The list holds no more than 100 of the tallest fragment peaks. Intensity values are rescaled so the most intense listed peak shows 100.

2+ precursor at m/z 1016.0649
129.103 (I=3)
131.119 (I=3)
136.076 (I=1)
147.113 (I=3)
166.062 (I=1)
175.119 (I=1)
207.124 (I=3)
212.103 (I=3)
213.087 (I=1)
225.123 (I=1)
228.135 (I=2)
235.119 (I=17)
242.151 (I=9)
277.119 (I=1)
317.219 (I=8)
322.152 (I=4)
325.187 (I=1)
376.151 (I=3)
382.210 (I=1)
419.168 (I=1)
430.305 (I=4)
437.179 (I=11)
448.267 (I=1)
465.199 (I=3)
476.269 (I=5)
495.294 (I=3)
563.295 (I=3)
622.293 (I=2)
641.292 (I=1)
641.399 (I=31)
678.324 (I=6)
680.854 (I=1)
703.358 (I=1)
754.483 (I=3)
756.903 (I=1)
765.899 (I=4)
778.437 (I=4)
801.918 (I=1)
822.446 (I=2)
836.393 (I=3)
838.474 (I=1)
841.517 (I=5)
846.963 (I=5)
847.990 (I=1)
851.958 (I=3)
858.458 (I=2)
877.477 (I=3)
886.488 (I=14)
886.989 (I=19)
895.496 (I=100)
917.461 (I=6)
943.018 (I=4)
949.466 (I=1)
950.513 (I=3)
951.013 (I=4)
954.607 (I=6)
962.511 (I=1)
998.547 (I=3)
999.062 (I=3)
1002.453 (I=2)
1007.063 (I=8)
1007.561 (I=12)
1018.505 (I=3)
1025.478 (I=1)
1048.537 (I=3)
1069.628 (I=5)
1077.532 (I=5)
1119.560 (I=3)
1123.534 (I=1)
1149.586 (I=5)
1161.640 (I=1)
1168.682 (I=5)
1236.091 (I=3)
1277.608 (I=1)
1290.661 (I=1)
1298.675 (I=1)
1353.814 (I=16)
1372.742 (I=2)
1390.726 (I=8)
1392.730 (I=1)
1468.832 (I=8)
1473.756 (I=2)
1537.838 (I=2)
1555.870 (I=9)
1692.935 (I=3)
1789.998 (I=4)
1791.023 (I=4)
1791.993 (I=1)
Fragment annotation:
y(1) 147.113
y(3) 317.219
y(4) 430.305
y(6) 641.399
y(7) 754.483
y(8) 841.517
y(9) 954.607
y(10) 1069.628
y(13) 1353.814
y(14) 1468.832
y(15) 1555.870
y(15)++ 778.437
y(16) 1692.935
y(16)++ 846.963
y(17) 1789.998
y(17)++ 895.496
b(2) 242.151
b(4) 476.269
b(5) 563.295
b(6) 678.324
b(9) 962.511
b(10) 1077.532
b(13) 1390.726
b(18)++ 943.018
y(1)-H2O 129.103
y(17)-H2O++ 886.488
y(17)-NH3++ 886.989
y(18)-H2O++ 950.513
y(18)-NH3++ 951.013
b(2)-NH3 225.123
b(13)-H2O 1372.742
b(17)-H2O++ 877.477
a(4) 448.267
prec-H2O++ 1007.063
prec-NH3++ 1007.561
internal PH-CO 207.124
internal PN 212.103
internal NI 228.135
internal PH 235.119
internal PHS 322.152
internal LPN 325.187
internal PNIG 382.210
internal PHSN(deam) 437.179
internal PNIGI 495.294
internal PHSN(deam)GK 622.293
Likeliest peptide: LQPHSN(deam)GKVDLSLPNIGIK [almost certain, 99%]
Modifications: deamidation on N6
Formula: C90H151N25O28
Theoretical neutral mass: 2030.1160 Da
Mass error: -0.4 ppm
Bond coverage: 13 of 18
Protein: Mevalonate kinase (MVK, Q03426)
Taxon: Homo sapiens
Neutral mass: 2030.115 Da

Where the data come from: The sample originates from Homo sapiens. Protein digestion was performed with trypsin. Fragmented by HCD.